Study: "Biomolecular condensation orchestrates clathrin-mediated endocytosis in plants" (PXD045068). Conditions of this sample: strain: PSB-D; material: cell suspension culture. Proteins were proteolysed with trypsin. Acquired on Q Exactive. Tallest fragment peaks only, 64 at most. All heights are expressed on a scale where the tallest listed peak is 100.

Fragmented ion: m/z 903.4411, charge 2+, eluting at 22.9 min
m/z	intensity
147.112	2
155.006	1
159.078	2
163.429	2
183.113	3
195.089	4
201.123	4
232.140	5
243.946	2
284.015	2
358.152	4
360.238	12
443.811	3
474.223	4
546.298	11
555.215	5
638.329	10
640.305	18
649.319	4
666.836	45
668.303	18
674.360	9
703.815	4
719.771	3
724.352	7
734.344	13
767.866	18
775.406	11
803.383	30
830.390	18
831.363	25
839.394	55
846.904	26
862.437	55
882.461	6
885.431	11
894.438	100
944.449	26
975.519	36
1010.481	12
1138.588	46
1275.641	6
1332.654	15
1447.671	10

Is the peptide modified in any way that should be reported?
Modifications to report: none.

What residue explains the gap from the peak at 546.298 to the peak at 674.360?
Between the peaks lies a gap of 128.062, matching glutamine (Q), for which the residue mass is 128.059.

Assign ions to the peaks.
147.112 (y1+); 360.238 (y3+); 546.298 (y5+); 674.360 (y6+); 775.406 (y7+); 862.437 (y8+); 975.519 (y9+); 1138.588 (y10+); 1275.641 (y11+); 638.329 (y11++); 1332.654 (y12+); 666.836 (y12++); 1447.671 (y13+); 724.352 (y13++); 767.866 (y14++); 803.383 (y15++); 846.904 (y16++); 201.123 (b2+); 474.223 (b5+); 668.303 (b7+); 831.363 (b8+); 944.449 (b9+); 830.390 (b16++); 183.113 (b2-H2O+); 640.305 (a7+); 894.438 (precursor-H2O++); 159.078 (internal SA); 195.089 (internal GH); 358.152 (internal GHY)

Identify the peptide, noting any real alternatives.
1. LSASDGHYISTQGEGRK - 99%